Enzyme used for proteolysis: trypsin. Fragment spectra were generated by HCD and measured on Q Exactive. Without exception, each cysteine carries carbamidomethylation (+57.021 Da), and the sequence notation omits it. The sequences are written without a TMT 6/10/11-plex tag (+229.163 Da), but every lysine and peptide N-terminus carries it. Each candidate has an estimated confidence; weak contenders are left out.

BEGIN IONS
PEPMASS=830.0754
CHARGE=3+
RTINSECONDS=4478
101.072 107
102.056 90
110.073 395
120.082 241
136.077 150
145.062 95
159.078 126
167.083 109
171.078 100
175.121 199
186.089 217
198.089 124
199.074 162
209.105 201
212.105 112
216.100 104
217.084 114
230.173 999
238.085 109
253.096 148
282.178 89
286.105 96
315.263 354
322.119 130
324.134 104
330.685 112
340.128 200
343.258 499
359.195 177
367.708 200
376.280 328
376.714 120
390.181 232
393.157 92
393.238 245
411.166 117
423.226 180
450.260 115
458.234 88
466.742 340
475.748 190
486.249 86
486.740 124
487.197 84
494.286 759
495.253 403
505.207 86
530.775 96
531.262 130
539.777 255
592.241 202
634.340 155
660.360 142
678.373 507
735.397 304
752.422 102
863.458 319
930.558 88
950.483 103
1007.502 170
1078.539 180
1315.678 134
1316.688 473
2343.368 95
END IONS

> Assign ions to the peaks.
390.18 y3 +HAY, 505.21 y4 +N(+0.98), 592.24 y5 +S, 393.24 b1 +Y, 494.29 b2 +T, 678.37 b4 +PS, 735.40 b5 +G, 863.46 b6 +Q, 950.48 b7 +S, 1007.50 b8 +G, 1078.54 b9 +A, 487.20 y4-18, 660.36 b4-18, 198.09 internal SGA-18, 216.10 internal SGA, 322.12 internal SN(+0.98)H-18, 324.13 internal N(+0.98)HA, 340.13 internal SN(+0.98)H, 411.17 internal SN(+0.98)HA, 101.07 Q immonium, 102.06 E immonium, 110.07 H immonium, 120.08 F immonium, 136.08 Y immonium, 230.17 cleaved tag

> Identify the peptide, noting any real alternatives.
  YTPSGQSGAAASESLFISN(+0.98)HAY: firm

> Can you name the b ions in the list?
b1, b2, b4, b5, b6, b7, b8 and b9.